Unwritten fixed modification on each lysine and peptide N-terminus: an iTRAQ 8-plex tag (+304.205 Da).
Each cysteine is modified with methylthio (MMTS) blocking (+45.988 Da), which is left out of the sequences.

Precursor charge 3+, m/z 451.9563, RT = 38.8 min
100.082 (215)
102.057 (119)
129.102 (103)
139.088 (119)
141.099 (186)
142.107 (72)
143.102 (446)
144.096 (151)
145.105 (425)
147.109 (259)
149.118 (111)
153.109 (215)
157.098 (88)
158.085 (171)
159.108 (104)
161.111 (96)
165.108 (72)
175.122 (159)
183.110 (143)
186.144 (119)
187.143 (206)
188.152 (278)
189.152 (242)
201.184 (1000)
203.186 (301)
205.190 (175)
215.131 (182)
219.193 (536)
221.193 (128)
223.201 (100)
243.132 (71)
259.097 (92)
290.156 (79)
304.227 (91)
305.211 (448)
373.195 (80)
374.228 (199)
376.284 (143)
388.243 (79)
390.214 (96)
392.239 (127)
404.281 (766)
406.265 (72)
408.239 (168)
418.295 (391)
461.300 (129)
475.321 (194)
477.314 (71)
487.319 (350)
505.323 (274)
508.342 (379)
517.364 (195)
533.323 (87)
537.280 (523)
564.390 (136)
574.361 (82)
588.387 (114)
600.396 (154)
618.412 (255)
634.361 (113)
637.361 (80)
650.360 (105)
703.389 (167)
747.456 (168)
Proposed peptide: VTLEVGK, 98%
Mods: only the fixed ones
Elemental formula: C47[13C]14H108N14[15N]2O17
Theoretical neutral mass: 1352.8489 Da
Backbone bonds with an ion: 4 of 6
Precursor neutral mass: 1352.847 Da
Order not shown by the fragments: T2-L3, G6-K7
Peak identities: tag ion = 305.21; a1+ = 376.28; b1+ = 404.28; b2-H2O+ = 487.32; y2+ = 508.34; b3-H2O+ = 600.40; b3+ = 618.41; b4+ = 747.46

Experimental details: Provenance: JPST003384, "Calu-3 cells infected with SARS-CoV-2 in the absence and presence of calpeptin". Taxon: Homo sapiens. Conditions of this sample: strain: Calu-3; material: cells. Peptides were generated by digestion with trypsin. The spectra were recorded on TripleTOF 5600.